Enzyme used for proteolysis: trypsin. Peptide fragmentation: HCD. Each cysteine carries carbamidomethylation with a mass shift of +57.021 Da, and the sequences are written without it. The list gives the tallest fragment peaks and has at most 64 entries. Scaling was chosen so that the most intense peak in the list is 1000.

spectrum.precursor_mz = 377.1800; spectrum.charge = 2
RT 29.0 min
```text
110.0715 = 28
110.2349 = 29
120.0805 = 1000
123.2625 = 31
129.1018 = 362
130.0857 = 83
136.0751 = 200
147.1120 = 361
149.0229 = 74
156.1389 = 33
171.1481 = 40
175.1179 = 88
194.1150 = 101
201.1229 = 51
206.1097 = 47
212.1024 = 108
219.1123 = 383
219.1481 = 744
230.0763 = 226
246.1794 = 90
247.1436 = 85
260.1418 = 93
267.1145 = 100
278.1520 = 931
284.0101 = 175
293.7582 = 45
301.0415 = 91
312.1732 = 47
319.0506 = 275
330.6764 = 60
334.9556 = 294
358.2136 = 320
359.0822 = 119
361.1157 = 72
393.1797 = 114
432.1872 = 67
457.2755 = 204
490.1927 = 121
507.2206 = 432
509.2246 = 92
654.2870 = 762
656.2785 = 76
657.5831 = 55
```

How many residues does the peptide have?
6 amino acid residues.

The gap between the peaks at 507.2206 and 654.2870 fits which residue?
Observed difference: 147.0664. Matching residue: phenylalanine (F). Residue mass: 147.0684.

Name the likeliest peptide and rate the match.
- VFNDMK | very strong

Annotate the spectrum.
- F immonium, 120.0805
- y1-H2O, 129.1018
- y1-NH3, 130.0857
- y1, 147.1120
- a2, 219.1481
- int. ND, 230.0763
- b2, 247.1436
- y2-H2O, 260.1418
- y2, 278.1520
- int. NDM, 361.1157
- y3, 393.1797
- y4-NH3, 490.1927
- y4, 507.2206
- y5, 654.2870

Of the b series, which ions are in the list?
b2.

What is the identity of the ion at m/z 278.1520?
The ion y2 gives the peak at m/z 278.1520; it corresponds to the last 2 residues (MK), charge 1+.